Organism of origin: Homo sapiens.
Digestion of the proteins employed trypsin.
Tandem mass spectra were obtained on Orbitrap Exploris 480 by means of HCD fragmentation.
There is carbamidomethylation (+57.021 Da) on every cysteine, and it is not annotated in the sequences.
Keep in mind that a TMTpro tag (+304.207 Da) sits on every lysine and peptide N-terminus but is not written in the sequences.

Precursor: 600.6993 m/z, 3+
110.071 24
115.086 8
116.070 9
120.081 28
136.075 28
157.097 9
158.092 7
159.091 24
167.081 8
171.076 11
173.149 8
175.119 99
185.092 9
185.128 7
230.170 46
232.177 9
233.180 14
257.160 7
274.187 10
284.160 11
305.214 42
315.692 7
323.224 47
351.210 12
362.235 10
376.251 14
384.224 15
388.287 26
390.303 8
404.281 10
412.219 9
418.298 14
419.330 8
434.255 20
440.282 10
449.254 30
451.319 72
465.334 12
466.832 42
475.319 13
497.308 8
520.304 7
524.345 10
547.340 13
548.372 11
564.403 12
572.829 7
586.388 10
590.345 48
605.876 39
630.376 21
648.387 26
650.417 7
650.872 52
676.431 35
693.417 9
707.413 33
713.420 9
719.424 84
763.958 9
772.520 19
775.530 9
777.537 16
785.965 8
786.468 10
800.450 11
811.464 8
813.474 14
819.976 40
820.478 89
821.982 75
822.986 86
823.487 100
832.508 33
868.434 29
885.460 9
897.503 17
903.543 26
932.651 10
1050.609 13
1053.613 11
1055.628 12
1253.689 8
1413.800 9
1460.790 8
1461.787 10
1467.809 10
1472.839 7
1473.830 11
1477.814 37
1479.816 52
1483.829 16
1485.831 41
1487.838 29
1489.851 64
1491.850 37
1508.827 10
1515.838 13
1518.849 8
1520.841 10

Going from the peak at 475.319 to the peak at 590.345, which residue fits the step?
The spacing of 115.026 matches aspartate (D), whose residue mass is 115.027.

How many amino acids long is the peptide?
Length: 10 residues.

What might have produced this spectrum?
1. GIDYDKLIVR - high, 99%

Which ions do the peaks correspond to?
175.119  y(1)+
650.872  b(6)++
590.345  b(3)+
466.832  y(5)++
305.214  intact tag
605.876  y(7)++
707.413  b(7)++
868.434  b(5)+
136.075  immonium Y
475.319  b(2)+
932.651  y(5)+
362.235  b(1)+
524.345  y(6)++
274.187  y(2)+
763.958  b(8)++
158.092  y(1)-NH3+
257.160  y(2)-NH3+

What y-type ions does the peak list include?
y1, y2, y5, y6 and y7.

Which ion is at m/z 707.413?
Identity of m/z 707.413: b(7)++ - the first 7 residues (GIDYDKL), charge 2+.

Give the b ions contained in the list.
b1, b2, b3, b5, b6, b7 and b8.